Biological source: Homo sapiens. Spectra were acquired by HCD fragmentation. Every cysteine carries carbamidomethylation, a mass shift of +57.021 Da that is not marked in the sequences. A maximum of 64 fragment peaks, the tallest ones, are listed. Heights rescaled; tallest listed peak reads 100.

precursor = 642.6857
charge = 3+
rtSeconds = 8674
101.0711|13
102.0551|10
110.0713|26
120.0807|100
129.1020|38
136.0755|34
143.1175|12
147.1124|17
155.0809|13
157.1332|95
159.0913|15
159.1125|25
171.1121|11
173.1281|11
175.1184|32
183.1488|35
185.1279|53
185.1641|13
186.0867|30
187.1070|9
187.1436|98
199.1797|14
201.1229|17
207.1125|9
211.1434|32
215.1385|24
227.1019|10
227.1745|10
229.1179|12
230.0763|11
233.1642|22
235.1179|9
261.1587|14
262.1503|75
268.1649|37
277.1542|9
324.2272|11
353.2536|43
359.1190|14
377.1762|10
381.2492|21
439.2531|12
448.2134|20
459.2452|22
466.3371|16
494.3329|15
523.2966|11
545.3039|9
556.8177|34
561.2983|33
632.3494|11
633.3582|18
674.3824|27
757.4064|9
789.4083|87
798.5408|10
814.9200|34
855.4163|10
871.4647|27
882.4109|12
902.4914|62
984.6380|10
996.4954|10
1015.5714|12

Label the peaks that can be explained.
175.1184 [y1 +R], 262.1503 [y2 +S], 377.1762 [y3 +D], 448.2134 [y4 +A], 561.2983 [y5 +L], 674.3824 [y6 +I], 789.4083 [y7 +D], 902.4914 [y8 +L], 1015.5714 [y9 +L], 556.8177 [y10 2+ +P], 633.3582 [y12-NH3 2+], 268.1649 [internal-LGP], 324.2272 [internal-PLL], 381.2492 [internal-LGPL], 439.2531 [internal-PLLD]

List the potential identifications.
DPTSSRLGPLLDILADSR
Confidence in the match: 0.90
Lower-ranked matches: -

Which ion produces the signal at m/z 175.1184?
What appears at m/z 175.1184 is y1, namely the last residue (R), charge 1+.

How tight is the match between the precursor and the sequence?
m/z (calc) = 642.6812; error = +7.0 ppm.